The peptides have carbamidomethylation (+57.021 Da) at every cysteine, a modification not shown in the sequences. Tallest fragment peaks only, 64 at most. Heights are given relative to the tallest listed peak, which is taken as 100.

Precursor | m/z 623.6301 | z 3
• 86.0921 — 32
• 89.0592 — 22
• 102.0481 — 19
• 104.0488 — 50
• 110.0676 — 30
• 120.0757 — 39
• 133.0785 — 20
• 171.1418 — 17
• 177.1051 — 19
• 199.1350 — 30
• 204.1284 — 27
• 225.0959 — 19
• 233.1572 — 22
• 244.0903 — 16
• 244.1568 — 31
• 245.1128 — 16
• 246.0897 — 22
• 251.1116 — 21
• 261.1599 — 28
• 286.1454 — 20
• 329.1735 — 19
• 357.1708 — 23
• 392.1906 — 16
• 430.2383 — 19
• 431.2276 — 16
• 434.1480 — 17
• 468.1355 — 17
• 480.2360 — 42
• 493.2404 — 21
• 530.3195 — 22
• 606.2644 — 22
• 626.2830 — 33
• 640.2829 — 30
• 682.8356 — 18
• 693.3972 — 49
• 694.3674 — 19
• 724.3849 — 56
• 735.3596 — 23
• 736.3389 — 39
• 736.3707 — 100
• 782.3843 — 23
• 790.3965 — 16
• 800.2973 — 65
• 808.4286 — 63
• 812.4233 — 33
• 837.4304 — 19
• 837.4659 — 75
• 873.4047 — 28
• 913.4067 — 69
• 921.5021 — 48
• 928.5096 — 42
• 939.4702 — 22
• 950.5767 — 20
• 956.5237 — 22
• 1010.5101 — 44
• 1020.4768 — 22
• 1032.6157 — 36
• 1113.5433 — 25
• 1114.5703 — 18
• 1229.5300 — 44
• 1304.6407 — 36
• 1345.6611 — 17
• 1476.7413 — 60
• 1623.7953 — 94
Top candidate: GGMFLLHSILCCFEGK [very likely]
Formula: C83H129N21O22S3
Monoisotopic mass: 1867.8783 Da
Precursor mass error: -5.3 ppm
Bonds covered: 6 of 15
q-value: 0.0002
Stretches of unproven order: G1-M3, L5-I9, F13-K16
What each peak is: 246.09 [b(3)], 480.24 [y(4)], 640.28 [y(5)], 800.30 [y(6)], 913.41 [y(7)], 1345.66 [y(11)-18], 1476.74 [y(12)], 1623.80 [y(13)]

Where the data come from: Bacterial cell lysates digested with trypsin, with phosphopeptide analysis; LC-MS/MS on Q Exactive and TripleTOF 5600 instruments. Recorded for this sample: organism: Helicobacter pylori. The digesting enzyme was trypsin.